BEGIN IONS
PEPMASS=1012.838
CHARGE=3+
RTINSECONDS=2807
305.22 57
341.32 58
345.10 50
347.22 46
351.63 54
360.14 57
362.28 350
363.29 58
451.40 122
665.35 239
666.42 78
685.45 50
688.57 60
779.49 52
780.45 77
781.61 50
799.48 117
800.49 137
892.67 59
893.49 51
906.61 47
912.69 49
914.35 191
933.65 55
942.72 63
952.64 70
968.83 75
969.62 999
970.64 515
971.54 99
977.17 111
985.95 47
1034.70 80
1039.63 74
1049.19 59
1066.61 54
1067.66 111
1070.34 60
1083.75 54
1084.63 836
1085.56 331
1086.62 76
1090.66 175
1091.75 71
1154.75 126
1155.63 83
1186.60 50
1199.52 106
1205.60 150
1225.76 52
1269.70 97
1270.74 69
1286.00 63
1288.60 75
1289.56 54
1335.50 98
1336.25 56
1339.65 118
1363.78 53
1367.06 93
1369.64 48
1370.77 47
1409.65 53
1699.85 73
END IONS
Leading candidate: [+304.2054]-GSTDNLM[+15.9949]DDIERAVDDGVNTFK[+304.2054]
Confidence in the match: near certain
Modifications: an iTRAQ 8-plex tag on the N-terminus, oxidation on M7 and an iTRAQ 8-plex tag on K22
Explained intensity: 62%
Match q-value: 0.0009
Order not shown by the fragments: S2-D4, L6-M7, I10-R12, A13-V14, V18-F21
Fragment annotation: 362.28 -> b1, 363.29 -> b1 iso1, 451.40 -> y1, 665.35 -> b4, 666.42 -> b4 iso1, 685.45 -> y10^2, 779.49 -> b5, 912.69 -> y5, 952.64 -> y6-17, 969.62 -> y6, 970.64 -> y6 iso1, 977.17 -> b15^2, 1034.70 -> b16^2, 1039.63 -> b7, 1066.61 -> y7-18, 1067.66 -> y7-17, 1084.63 -> y7, 1085.56 -> y7 iso1, 1154.75 -> b8, 1155.63 -> b8 iso1, 1186.60 -> y18^2, 1199.52 -> y8, 1269.70 -> b9, 1270.74 -> b9 iso1, 1369.64 -> y10, 1370.77 -> y10 iso1

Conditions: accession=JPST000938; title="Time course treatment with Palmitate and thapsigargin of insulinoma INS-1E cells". Source organism: Rattus rattus. The sample: material: INS-1E insulinoma cells; strain: INS-1E. Proteolytic enzyme: trypsin. Measured on LTQ Orbitrap Velos (CID). Fragment masses are of low resolution, good to about 0.5 m/z.